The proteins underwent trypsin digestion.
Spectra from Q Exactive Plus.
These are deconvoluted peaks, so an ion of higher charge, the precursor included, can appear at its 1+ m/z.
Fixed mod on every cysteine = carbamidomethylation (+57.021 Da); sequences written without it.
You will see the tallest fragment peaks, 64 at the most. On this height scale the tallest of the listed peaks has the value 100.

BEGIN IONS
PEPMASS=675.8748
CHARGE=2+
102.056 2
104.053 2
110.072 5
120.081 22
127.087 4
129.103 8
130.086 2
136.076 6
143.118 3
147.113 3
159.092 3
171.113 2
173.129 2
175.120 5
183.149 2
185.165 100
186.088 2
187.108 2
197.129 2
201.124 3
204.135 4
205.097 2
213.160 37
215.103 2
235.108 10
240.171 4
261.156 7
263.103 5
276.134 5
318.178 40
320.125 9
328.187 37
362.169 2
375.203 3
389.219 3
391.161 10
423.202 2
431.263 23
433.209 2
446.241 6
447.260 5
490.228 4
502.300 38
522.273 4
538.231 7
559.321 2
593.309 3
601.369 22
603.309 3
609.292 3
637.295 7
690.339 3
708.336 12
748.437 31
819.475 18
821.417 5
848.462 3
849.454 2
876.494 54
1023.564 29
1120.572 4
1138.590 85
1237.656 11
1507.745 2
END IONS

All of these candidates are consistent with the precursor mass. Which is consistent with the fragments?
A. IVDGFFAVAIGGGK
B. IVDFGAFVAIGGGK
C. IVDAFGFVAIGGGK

IVDFGAFVAIGGGK, labeled B. The b and y ions that match come to 14 for A, 17 for B and 15 for C.

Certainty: 99%
What each peak is: 147.113: y1 +K, 204.135: y2 +G, 261.156: y3 +G, 318.178: y4 +G, 431.263: y5 +I, 502.300: y6 +A, 601.369: y7 +V, 748.437: y8 +F, 819.475: y9 +A, 876.494: y10 +G, 1023.564: y11 +F, 1138.590: y12 +D, 1237.656: y13 +V, 213.160: b2 +IV, 328.187: b3 +D, 603.309: b6 +FGA, 849.454: b8 +FV, 129.103: y1-H2O, 130.086: y1-NH3, 187.108: y2-NH3, 1120.572: y12-H2O, 185.165: a2, 143.118: VA-CO internal, 171.113: VA internal, 205.097: FG internal, 215.103: VD internal, 235.108: DF-CO internal, 263.103: DF internal, 276.134: FGA internal, 320.125: DFG internal, 362.169: VDF internal, 375.203: GAFV internal, 389.219: AFVA internal, 391.161: DFGA internal, 423.202: FGAF internal, 120.081: immonium F